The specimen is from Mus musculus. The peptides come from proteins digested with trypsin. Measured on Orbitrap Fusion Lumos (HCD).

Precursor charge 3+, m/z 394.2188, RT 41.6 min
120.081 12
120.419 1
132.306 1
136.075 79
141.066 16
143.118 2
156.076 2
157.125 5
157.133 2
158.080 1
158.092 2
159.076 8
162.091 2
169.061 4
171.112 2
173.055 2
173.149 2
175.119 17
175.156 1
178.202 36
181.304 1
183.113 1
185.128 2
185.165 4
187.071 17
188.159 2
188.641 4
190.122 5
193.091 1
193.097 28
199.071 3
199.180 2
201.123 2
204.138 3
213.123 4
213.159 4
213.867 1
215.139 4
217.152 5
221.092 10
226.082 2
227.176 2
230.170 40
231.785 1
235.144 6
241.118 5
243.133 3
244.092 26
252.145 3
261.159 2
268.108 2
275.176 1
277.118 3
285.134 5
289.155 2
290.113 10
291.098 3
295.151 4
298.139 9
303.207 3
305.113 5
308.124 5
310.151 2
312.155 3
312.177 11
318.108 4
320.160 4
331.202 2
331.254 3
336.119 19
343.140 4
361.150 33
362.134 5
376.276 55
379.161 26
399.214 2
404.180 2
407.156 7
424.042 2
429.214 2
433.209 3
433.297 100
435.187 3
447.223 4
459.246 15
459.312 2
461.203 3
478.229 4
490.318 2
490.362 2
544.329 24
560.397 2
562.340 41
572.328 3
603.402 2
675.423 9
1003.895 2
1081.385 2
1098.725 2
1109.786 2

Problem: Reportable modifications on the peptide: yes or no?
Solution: Modified: yes (a TMT 6/10/11-plex tag on K9).

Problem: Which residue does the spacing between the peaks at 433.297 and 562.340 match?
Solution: With a residue mass of 129.043, glutamate (E) matches the gap of 129.043.

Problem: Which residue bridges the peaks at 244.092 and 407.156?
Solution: Taking the difference yields 163.064, in agreement with tyrosine (Y), residue mass 163.063.

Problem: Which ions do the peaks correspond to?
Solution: immonium Y = 136.08, a(2) = 159.08, b(2)-H2O = 169.06, internal DG = 173.06, internal VL-CO = 185.17, b(2) = 187.07, y(1)++ = 188.64, internal GY-CO = 193.10, internal VL = 213.16, internal LE-CO = 215.14, y(2)++ = 217.15, internal GY = 221.09, b(3)-H2O = 226.08, intact tag = 230.17, internal LE = 243.13, b(3) = 244.09, internal GYV = 320.16, internal DGY = 336.12, y(1) = 376.28, a(4) = 379.16, b(4) = 407.16, y(2) = 433.30, internal DGYV = 435.19, y(3)-H2O = 544.33, y(3) = 562.34, y(4) = 675.42

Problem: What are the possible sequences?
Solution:
1) ADGYVLEGK[TMT6plex], 0.99

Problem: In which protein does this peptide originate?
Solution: Small ribosomal subunit protein eS8 (Rps8, P62242), residues 185 to 193.

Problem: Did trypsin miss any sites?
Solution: None were missed.